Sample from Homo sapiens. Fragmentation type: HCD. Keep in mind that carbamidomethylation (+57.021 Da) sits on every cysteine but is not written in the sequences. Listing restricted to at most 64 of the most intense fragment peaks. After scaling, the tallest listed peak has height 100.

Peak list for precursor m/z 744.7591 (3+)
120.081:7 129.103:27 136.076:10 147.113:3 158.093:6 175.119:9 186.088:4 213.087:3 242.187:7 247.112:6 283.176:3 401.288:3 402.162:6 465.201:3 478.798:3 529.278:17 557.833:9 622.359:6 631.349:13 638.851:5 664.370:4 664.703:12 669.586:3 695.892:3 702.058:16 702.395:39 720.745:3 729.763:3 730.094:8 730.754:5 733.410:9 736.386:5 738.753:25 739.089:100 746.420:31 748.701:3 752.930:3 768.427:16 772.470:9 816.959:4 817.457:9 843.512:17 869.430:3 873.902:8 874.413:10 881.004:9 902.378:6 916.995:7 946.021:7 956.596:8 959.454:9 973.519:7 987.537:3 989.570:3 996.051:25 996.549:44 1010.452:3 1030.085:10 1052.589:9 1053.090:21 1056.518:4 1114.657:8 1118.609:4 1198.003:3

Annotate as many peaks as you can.
- y1 +R, 175.119
- y3 +IL, 401.288
- y6 +NKE, 772.470
- y7 +A, 843.512
- y8 +L, 956.596
- y8++, 478.798
- y10 +GT, 1114.657
- y10++, 557.833
- y11++ +E, 622.359
- y14++ +EFI, 816.959
- y15++ +K, 881.004
- y17++ +TE, 996.051
- y17+++, 664.370
- y18++ +L, 1052.589
- y18+++, 702.058
- b2 +KL, 242.187
- b8, 989.570
- b9 +E, 1118.609
- b11++ +GT, 638.851
- y1-NH3, 158.093
- y17-NH3++, 987.537
- precursor-H2O+++, 738.753
- precursor-NH3+++, 739.089
- AN internal, 186.088
- immonium F, 120.081
- y17++ M+1, 996.549
- y18++ M+1, 1053.090

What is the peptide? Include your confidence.
KLTEKEFIEGTLANKEILR
Conf.: 0.99
Also possible: nothing close